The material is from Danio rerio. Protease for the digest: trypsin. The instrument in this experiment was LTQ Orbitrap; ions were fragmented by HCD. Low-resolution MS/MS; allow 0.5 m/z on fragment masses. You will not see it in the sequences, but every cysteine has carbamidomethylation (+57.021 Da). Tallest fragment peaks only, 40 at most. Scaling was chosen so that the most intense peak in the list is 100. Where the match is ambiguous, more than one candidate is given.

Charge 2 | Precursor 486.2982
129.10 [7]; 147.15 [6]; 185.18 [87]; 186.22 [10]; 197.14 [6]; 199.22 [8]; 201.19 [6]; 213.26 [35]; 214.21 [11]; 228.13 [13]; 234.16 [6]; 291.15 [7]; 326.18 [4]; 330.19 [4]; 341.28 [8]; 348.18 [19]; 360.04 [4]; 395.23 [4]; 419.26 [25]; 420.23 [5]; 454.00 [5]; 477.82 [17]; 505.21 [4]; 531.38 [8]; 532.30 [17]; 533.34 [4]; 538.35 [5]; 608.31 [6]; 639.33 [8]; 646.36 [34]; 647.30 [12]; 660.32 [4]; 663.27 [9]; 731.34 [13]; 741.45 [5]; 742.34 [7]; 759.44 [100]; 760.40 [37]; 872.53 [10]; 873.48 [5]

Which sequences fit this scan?
VILNIAGSGK (prob. 0.99)

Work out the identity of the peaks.
129.10 is y1-H2O; 147.15 is y1; 185.18 is a2; 213.26 is b2; 291.15 is y3; 326.18 is b3; 330.19 is y4-H2O; 348.18 is y4; 419.26 is y5; 420.23 is y5 isotope; 532.30 is y6; 533.34 is y6 isotope; 646.36 is y7; 647.30 is y7 isotope; 741.45 is y8-H2O; 742.34 is y8-NH3; 759.44 is y8; 760.40 is y8 isotope; 872.53 is y9; 873.48 is y9 isotope

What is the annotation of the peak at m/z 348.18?
That's y4 at m/z 348.18, in other words the last 4 residues (GSGK), charge 1+.

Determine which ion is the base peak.
m/z 759.44 is labelled y8, which refers to the last 8 residues (LNIAGSGK), charge 1+.

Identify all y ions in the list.
y1, y3, y4, y5, y6, y7, y8 and y9.